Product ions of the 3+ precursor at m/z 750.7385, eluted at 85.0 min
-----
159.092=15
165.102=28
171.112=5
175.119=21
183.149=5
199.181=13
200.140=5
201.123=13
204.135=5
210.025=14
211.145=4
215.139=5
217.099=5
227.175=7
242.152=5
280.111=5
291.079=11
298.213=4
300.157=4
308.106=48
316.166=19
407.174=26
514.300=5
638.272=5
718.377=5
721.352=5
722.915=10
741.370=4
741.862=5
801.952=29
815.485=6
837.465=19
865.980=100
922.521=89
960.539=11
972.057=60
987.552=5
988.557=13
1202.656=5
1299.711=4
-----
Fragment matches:
171.112 → int. IG
175.119 → y1
183.149 → int. PL-CO
201.123 → int. SL
211.145 → int. PL
242.152 → int. IGA
280.111 → a2
308.106 → b2
407.174 → b3
722.915 → y13++
801.952 → y15++
837.465 → y16++
865.980 → y17++
922.521 → y18++
972.057 → y19++
Best hit: FC(cam)VIGAGTGASLRPLYAELVR
How sure: 0.90
Formula: C101H164N28O28S | Calculated mass: 2249.1991 Da | Explained intensity: 68% | Bond coverage: 7 of 20 | Stretches of unproven order: F1-C2, G7-T8, G9-V20

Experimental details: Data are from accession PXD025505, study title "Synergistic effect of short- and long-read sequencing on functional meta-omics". Enzymatic digestion was performed using trypsin. Source instrument: Q Exactive HF.